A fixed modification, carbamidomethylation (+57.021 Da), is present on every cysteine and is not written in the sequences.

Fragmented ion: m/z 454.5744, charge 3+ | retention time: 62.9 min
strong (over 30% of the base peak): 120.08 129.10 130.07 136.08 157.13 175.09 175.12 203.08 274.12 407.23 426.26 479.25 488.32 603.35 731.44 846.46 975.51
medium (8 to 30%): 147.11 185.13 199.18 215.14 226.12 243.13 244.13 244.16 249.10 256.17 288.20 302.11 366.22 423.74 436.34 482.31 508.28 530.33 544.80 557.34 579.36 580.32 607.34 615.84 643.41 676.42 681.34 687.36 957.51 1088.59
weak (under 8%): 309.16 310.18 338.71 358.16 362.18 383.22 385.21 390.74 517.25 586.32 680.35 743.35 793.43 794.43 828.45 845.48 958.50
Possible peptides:
1. MAALEDKN[Deamidated]SLLR: almost certain, 99%
Modifications: deamidation on N8 | Error: -0.5 ppm | Bonds covered: 10 of 11 | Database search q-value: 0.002 | Neutral mass: 1360.701 Da | Residues the ladder does not order: S9-L10
Explained peaks: 157.13 [int AL-CO], 175.09 [a2], 175.12 [y1], 185.13 [int AL], 203.08 [b2], 215.14 [int LE-CO], 243.13 [int LE], 244.13 [int DK], 256.17 [int AAL], 274.12 [b3], 288.20 [y2], 358.16 [int LED], 366.22 [y6^2+], 385.21 [int AALE], 423.74 [y7^2+], 479.25 [y8-H2O^2+], 488.32 [y4], 544.80 [y9^2+], 580.32 [y10^2+], 586.32 [y5-NH3], 603.35 [y5], 615.84 [y11^2+], 731.44 [y6], 828.45 [y7-H2O], 846.46 [y7], 957.51 [y8-H2O], 975.51 [y8], 1088.59 [y9]

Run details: Organisms in this study: Homo sapiens and Mus musculus. Peptides were generated by digestion with trypsin. Source instrument: Orbitrap Exploris 480.